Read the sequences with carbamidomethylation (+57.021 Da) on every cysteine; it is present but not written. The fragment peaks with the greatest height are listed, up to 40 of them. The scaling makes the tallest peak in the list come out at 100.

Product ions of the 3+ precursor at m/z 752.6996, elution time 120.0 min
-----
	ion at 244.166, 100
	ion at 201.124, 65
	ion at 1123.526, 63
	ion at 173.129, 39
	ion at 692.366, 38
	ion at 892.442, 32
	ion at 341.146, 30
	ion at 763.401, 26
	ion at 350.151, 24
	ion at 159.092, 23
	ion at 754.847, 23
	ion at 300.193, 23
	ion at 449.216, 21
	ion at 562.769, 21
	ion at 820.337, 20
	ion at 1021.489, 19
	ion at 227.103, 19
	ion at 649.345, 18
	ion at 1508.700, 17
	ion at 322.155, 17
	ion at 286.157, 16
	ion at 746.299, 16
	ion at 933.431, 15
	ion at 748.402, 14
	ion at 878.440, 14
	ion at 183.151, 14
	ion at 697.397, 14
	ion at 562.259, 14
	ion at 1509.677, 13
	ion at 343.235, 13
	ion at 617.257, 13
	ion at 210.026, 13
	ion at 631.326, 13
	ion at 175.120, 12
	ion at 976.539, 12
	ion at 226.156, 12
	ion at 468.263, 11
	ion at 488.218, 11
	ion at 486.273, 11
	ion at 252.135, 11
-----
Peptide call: SLVWYVPENFEEAGYEVPK
Confidence: very strong, 99%
Formula: C107H150N22O32
Precursor mass error: -0.7 ppm
Bonds covered: 10 of 18
Observed mass: 2255.077 Da
Assignments: 159.09 Imm-W | 173.13 a2 | 201.12 b2 | 226.16 y2-18 | 227.10 internal PE | 244.17 y2 | 286.16 internal VW | 300.19 b3 | 322.16 internal WY-28 | 341.15 internal PEN | 343.24 y3 | 350.15 internal WY | 449.22 internal VWY | 468.26 b4-18 | 486.27 b4 | 488.22 internal PENF | 617.26 internal PENFE | 631.33 b5-18 | 692.37 y6 | 746.30 internal PENFEE | 748.40 b6 | 754.85 y13(2+) | 763.40 y7 | 892.44 y8 | 1021.49 y9 | 1508.70 y13

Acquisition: The proteins were cleaved with trypsin. What were the spectra measured on? Q Exactive.